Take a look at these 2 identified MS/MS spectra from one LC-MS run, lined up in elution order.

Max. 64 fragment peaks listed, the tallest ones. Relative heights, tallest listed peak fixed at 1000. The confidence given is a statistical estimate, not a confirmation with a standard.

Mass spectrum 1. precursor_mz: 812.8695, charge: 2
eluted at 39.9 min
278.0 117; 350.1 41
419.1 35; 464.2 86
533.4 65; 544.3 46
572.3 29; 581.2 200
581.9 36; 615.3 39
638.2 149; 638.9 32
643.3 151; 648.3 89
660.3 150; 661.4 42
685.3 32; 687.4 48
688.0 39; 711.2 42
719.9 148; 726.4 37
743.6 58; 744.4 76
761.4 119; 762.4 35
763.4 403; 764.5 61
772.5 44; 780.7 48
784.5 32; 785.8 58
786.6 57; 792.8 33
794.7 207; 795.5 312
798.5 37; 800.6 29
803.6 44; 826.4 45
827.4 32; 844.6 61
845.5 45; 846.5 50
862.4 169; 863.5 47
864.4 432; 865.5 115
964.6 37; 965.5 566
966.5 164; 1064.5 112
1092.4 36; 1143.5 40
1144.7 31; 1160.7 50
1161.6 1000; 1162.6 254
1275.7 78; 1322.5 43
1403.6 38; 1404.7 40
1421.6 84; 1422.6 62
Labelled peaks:
648.3 y6
763.4 y7
864.4 y8
965.5 y9
1064.5 y10
1161.6 y11
581.2 y11++
1275.7 y12
638.2 y12++
719.9 y13++
784.5 y14++
350.1 b3
464.2 b4
660.3 b6
761.4 b7
862.4 b8
1092.4 b10
1322.5 b12
1421.6 b13
846.5 y8-H2O
1143.5 y11-H2O
544.3 b5-NH3
643.3 b6-NH3
744.4 b7-NH3
1403.6 b13-H2O
1404.7 b13-NH3
661.4 b6 isotope
762.4 b7 isotope
764.5 y7 isotope
863.5 b8 isotope
865.5 y8 isotope
966.5 y9 isotope
1144.7 y11-H2O isotope
1162.6 y11 isotope
1422.6 b13 isotope
Peptide matches:
1. GEYNPVTTN[+0.9840]DTEVGK (very high, 98%)
Formula: C68H105N17O29
Precursor mass error: -1.2 ppm
Share of listed intensity explained: 75%
Bonds covered: 12 of 14
Observed mass: 1623.724 Da

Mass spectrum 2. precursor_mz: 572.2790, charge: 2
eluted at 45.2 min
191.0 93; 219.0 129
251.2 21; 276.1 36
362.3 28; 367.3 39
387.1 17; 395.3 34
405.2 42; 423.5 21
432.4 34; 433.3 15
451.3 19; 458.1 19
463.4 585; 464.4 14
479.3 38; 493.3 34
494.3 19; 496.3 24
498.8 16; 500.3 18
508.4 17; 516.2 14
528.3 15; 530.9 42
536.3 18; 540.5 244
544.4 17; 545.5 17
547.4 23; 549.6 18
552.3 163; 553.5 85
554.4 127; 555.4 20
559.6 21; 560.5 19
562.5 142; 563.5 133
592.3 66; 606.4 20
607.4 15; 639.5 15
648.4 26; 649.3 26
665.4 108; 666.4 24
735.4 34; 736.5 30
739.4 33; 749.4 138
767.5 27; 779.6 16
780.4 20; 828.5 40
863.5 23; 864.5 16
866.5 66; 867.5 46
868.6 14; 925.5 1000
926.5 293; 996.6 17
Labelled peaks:
405.2 y3
552.3 y4
665.4 y5
828.5 y6
925.5 y7
463.4 y7++
219.0 b2
479.3 b4
592.3 b5
739.4 b6
648.4 y5-NH3
191.0 a2
666.4 y5 isotope
926.5 y7 isotope
Peptide matches:
1. M[+15.9949]APYIFTQ[+0.9840]R (high, 95%)
Formula: C52H78N12O15S
Precursor mass error: +0.4 ppm
Share of listed intensity explained: 58%
Bonds covered: 5 of 8
Observed mass: 1142.543 Da

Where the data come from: The peptides come from proteins digested with trypsin. Mass spectrometer: LTQ Orbitrap Velos. Fragmentation method: CID. The fragment scans are low resolution (about ±0.5 m/z).